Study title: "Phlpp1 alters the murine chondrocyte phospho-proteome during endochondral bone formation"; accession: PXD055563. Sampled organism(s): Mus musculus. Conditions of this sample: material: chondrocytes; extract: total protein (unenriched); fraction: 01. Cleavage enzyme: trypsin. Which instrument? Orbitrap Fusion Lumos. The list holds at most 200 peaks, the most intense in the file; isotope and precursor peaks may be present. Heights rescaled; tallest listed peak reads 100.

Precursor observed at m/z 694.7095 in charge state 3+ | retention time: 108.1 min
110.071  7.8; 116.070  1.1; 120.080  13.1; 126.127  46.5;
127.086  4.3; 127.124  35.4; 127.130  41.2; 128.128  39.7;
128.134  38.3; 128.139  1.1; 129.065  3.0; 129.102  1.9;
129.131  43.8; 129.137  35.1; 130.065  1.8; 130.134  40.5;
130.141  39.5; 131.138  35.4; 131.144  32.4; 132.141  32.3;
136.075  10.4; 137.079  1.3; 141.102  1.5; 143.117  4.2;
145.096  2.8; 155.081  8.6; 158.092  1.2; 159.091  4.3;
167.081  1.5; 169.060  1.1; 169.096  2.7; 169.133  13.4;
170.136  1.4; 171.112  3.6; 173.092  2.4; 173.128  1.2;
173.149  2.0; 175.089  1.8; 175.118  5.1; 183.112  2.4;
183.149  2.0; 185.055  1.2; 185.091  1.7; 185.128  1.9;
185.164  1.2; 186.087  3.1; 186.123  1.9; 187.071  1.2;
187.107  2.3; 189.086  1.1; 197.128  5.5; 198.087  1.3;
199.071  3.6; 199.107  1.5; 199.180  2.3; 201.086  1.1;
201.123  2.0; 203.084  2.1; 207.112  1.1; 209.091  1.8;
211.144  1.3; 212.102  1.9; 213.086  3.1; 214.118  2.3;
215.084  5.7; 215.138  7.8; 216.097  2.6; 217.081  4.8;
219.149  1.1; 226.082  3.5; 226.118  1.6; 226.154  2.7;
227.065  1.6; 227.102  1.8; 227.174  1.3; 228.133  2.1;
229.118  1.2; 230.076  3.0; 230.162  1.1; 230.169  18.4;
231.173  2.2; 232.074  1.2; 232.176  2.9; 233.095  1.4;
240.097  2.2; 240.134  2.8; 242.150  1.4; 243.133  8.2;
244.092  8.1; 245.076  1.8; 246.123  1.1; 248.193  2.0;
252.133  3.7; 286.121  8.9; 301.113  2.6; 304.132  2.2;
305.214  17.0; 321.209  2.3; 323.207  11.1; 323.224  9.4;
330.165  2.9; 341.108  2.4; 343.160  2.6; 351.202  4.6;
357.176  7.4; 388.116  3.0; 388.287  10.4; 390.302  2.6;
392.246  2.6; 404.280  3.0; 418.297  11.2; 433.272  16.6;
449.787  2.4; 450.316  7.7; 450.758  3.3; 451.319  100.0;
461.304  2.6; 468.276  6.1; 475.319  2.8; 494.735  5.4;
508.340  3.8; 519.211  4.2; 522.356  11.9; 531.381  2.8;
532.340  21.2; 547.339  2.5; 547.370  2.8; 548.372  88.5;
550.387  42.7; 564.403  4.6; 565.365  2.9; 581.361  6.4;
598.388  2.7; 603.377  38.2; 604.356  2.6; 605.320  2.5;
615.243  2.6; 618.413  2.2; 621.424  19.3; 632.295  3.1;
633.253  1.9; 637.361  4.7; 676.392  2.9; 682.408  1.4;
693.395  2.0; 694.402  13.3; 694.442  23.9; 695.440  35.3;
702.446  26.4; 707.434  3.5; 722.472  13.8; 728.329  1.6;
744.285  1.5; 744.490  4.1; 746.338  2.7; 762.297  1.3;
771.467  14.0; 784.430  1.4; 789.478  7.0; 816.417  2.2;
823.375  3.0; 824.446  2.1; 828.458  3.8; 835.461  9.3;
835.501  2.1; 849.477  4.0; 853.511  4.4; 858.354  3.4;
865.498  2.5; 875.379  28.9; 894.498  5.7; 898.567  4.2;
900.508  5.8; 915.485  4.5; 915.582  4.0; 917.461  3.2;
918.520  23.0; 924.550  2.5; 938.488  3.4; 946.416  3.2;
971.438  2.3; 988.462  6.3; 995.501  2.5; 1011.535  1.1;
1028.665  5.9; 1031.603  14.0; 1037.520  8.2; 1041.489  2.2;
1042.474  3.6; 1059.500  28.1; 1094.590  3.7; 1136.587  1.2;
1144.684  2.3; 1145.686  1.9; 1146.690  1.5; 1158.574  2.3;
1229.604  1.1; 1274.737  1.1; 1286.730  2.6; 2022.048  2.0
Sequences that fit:
  LEEM[Oxidation]INELAVAMTAVK[TMTpro]	near certain
Modified residues: oxidation on M4 and a TMTpro tag on K16
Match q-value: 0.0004
Protein match: Transmembrane emp24 domain-containing protein 2 (Tmed2, Q9R0Q3)
Location: 130-145
Species: Mus musculus
Residues whose order the peaks leave open: L1-E2, E3-M4
Fragment matches:
y1	451.319
y2	550.387
y3	621.424
y4	722.472
y5	853.511
y6	924.550
b2	243.133
b4	519.211
b5	632.295
b6	746.338
b7	875.379
b8	988.462
b9	1059.500
b10	1158.574
b11	1229.604
y5-H2O	835.501
b6-H2O	728.329
b7-NH3	858.354
b8-NH3	971.438
b9-CH4SO	995.501
b9-H2O	1041.489
b9-NH3	1042.474
a2	215.138
int(AVA)	242.150
int(AMT-H2O)	286.121
int(AMT)	304.132
int(INE)	357.176
tag ion	305.214
tag reporter	126.127
tag reporter	127.124
tag reporter	127.130
tag reporter	128.128
tag reporter	128.134
tag reporter	128.139
tag reporter	129.131
tag reporter	129.137
tag reporter	130.134
tag reporter	130.141
tag reporter	131.138
tag reporter	131.144
tag reporter	132.141